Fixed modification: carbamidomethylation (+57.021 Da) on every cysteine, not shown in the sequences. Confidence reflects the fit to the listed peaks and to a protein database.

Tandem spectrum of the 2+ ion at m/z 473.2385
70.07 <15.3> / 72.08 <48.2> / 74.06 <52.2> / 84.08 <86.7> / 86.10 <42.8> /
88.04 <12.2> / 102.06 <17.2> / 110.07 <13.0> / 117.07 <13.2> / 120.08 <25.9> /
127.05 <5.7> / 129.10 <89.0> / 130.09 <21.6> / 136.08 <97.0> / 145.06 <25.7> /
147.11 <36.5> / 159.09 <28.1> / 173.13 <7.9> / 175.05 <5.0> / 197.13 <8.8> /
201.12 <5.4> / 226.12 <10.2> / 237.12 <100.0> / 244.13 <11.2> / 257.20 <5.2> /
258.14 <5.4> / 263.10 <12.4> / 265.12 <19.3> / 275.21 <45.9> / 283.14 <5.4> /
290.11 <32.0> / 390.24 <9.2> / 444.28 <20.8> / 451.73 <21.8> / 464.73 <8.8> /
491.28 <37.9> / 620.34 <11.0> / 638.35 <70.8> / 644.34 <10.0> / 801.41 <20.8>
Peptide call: (carb)-TYFTDKK 99%
Mods: carbamylation on the N-terminus
Chemical formula: C43H64N10O14
Monoisotopic mass: 944.4603 Da
Species: Homo sapiens
Neutral mass: 944.462 Da
Fragment annotation:
70.07 <15.3> (none) / 72.08 <48.2> (none) / 74.06 <52.2> (imm. T) / 84.08 <86.7> (imm. K-NH3) / 86.10 <42.8> (none) /
88.04 <12.2> (imm. D) / 102.06 <17.2> (none) / 110.07 <13.0> (none) / 117.07 <13.2> (a1) / 120.08 <25.9> (imm. F) /
127.05 <5.7> (none) / 129.10 <89.0> (y1-H2O) / 130.09 <21.6> (y1-NH3) / 136.08 <97.0> (imm. Y) / 145.06 <25.7> (b1) /
147.11 <36.5> (y1) / 159.09 <28.1> (none) / 173.13 <7.9> (none) / 175.05 <5.0> (none) / 197.13 <8.8> (none) /
201.12 <5.4> (none) / 226.12 <10.2> (none) / 237.12 <100.0> (none) / 244.13 <11.2> (internal DK) / 257.20 <5.2> (y2-H2O) /
258.14 <5.4> (none) / 263.10 <12.4> (none) / 265.12 <19.3> (none) / 275.21 <45.9> (y2) / 283.14 <5.4> (none) /
290.11 <32.0> (b2-H2O) / 390.24 <9.2> (y3) / 444.28 <20.8> (none) / 451.73 <21.8> (none) / 464.73 <8.8> (parent-NH3²⁺) /
491.28 <37.9> (y4) / 620.34 <11.0> (y5-H2O) / 638.35 <70.8> (y5) / 644.34 <10.0> (none) / 801.41 <20.8> (y6)

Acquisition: Taxon: Homo sapiens. The sample: strain: U2OS; treatment: untreated; time: 0 h; extract: His10-SUMO-2 conjugate purification (denaturing). Protease for the digest: trypsin. Fragmentation used: HCD.